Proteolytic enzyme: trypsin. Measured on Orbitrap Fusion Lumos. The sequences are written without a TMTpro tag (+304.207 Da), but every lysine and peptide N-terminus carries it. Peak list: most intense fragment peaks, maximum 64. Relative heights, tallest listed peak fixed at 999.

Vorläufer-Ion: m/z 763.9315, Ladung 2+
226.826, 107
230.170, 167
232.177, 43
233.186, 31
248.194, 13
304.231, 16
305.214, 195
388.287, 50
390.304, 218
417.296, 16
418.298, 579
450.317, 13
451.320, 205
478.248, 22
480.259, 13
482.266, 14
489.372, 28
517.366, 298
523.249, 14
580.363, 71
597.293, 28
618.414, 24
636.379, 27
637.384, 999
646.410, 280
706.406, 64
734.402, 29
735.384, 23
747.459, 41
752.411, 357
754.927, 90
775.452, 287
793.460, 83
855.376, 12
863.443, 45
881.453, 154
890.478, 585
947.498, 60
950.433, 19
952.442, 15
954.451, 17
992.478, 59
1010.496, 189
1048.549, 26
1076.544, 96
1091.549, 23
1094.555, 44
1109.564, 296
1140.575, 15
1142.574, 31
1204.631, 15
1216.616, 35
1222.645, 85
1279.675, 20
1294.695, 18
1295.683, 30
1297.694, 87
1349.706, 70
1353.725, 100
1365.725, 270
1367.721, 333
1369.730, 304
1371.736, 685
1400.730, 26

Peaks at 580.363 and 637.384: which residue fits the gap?
They sit 57.021 apart, and that matches glycine (G) (residue mass 57.021).

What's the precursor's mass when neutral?
That works out to 1525.848 Da: (m/z − 1.00728) × 2.

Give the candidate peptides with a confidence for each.
1) IVEEN[Deamidated]GEK | 99%

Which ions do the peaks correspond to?
305.214 tag ion; 390.304 a1; 418.298 b1; 451.320 y1; 489.372 a2; 517.366 b2; 580.363 y2; 618.414 a3; 637.384 y3; 646.410 b3; 734.402 y4-H2O; 735.384 y4-NH3; 747.459 a4; 752.411 y4; 754.927 p-H2O(2+); 775.452 b4; 863.443 y5-H2O; 881.453 y5; 890.478 b5; 947.498 b6; 992.478 y6-H2O; 1010.496 y6; 1048.549 a7; 1076.544 b7; 1091.549 y7-H2O; 1109.564 y7